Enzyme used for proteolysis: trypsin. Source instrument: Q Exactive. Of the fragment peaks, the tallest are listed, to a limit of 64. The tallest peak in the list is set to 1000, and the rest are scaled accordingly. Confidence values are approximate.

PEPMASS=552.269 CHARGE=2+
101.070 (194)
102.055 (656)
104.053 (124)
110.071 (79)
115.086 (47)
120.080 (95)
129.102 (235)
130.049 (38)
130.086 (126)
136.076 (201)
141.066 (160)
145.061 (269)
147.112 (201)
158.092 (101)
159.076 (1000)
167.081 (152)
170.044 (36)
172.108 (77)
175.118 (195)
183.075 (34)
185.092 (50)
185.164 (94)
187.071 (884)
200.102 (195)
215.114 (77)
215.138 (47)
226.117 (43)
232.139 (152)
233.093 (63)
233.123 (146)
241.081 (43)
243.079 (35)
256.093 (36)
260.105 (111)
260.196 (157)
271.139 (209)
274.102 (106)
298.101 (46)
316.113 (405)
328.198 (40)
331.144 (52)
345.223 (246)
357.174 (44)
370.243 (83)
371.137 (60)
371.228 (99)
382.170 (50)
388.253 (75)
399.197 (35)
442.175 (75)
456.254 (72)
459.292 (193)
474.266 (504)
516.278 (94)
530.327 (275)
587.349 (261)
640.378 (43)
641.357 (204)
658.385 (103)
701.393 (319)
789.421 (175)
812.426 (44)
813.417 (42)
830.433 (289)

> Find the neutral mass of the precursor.
The m/z less the proton mass (1.00728), all multiplied by 2, is 1102.523 Da.

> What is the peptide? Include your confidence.
SGEENIELGR
Confidence: high

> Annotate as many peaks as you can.
| m/z | ion |
|---|---|
| 175.118 | y1 |
| 232.139 | y2 |
| 345.223 | y3 |
| 474.266 | y4 |
| 587.349 | y5 |
| 701.393 | y6 |
| 830.433 | y7 |
| 145.061 | b2 |
| 274.102 | b3 |
| 158.092 | y1-NH3 |
| 215.114 | y2-NH3 |
| 328.198 | y3-NH3 |
| 456.254 | y4-H2O |
| 812.426 | y7-H2O |
| 256.093 | b3-H2O |
| 357.174 | int ENI |
| 102.055 | E immonium |
Likely co-fragmented peptide: DAEMQAAQLK (2+, m/z 552.77): y1 147.112, b2 187.071, y2 260.196, b3 316.113, y3 388.253, y4 459.292, y5 530.327, y6 658.385, y7 789.421